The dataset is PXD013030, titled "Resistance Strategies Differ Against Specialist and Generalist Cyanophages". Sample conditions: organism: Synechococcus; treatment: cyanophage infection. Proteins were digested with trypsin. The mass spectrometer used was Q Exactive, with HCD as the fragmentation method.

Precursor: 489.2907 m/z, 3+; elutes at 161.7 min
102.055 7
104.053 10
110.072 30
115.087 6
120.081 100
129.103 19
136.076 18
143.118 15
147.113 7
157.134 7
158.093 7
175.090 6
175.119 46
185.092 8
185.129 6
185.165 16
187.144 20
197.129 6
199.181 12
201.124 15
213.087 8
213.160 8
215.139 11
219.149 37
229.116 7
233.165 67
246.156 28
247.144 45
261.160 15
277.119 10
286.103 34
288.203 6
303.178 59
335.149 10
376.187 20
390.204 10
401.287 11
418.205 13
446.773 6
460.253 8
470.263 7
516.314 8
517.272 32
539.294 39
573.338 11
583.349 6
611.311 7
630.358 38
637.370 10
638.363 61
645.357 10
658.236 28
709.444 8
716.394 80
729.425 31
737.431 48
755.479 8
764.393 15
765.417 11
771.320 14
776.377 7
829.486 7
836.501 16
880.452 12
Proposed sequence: [+57.0215]-RLPDVVVLVDQR
Estimated confidence: 55%
Could also be: [+57.0215]-RIPDVVVLVDQR - 20%; another sequence or form - 25%
Measured neutral mass: 1464.850 Da
Peak assignments under the best match:
102.055 7 ?
104.053 10 ?
110.072 30 ?
115.087 6 ?
120.081 100 ?
129.103 19 ?
136.076 18 ?
143.118 15 ?
147.113 7 ?
157.134 7 ?
158.093 7 y1-NH3
175.090 6 ?
175.119 46 y1
185.092 8 ?
185.129 6 ?
185.165 16 ?
187.144 20 ?
197.129 6 ?
199.181 12 ?
201.124 15 ?
213.087 8 ?
213.160 8 ?
215.139 11 ?
219.149 37 ?
229.116 7 ?
233.165 67 ?
246.156 28 ?
247.144 45 ?
261.160 15 ?
277.119 10 ?
286.103 34 ?
288.203 6 ?
303.178 59 y2
335.149 10 ?
376.187 20 ?
390.204 10 ?
401.287 11 ?
418.205 13 y3
446.773 6 ?
460.253 8 ?
470.263 7 ?
516.314 8 b9-NH3++
517.272 32 y4
539.294 39 b4
573.338 11 b10-H2O++
583.349 6 ?
611.311 7 ?
630.358 38 y5
637.370 10 b11-H2O++
638.363 61 b5
645.357 10 ?
658.236 28 ?
709.444 8 ?
716.394 80 ?
729.425 31 y6
737.431 48 b6
755.479 8 ?
764.393 15 ?
765.417 11 ?
771.320 14 ?
776.377 7 ?
829.486 7 ?
836.501 16 b7
880.452 12 ?